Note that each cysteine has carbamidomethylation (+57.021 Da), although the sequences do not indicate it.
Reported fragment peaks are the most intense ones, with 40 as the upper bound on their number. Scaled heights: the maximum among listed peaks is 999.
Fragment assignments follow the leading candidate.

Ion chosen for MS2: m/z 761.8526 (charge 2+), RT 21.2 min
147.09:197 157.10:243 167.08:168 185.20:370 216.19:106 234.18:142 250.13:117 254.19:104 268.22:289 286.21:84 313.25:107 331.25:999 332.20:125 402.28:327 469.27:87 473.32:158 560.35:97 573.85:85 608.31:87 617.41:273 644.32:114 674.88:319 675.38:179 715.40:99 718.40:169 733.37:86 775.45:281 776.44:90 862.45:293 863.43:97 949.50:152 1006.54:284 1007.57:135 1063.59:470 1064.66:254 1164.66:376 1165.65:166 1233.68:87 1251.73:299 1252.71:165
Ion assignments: 234.18 = y2 | 331.25 = y3 | 402.28 = y4 | 473.32 = y5 | 560.35 = y6 | 617.41 = y7 | 718.40 = y8 | 775.45 = y9 | 862.45 = y10 | 949.50 = y11 | 1006.54 = y12 | 1063.59 = y13 | 1164.66 = y14 | 1251.73 = y15 | 674.88 = y16 2+ | 216.19 = y2-H2O | 313.25 = y3-H2O | 573.85 = y14-H2O 2+ | 1233.68 = y15-H2O | 157.10 = b2-H2O | 254.19 = b3-H2O | 644.32 = b8-NH3 | 147.09 = a2 or y1 | 776.44 = y9 M+1 | 863.43 = y10 M+1 | 1007.57 = y12 M+1 | 1064.66 = y13 M+1 | 1165.65 = y14 M+1 | 1252.71 = y15 M+1
ID: SSPSTGGSSGTGSAAPSK
Posterior probability: 0.99
Modifications: none; Chemical formula: C59H99N19O28; Precursor mass error: -0.0 ppm; Organism: Chlamydomonas reinhardtii; Residues the ladder does not order: S17-K18

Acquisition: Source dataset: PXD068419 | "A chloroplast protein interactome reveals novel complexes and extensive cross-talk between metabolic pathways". Derived from Chlamydomonas reinhardtii. Sample details: material: cells; genotype: expressing Venus-3xFLAG-tagged chloroplast protein; treatment: anti-FLAG affinity purification; medium: TP medium, air bubbling, 150 umol photons m-2 s-1 light; extract: FLAG pull-down eluate, in-gel tryptic digest. The digesting enzyme was trypsin. Instrument: Orbitrap Fusion Lumos. Low-resolution MS/MS; allow 0.5 m/z on fragment masses.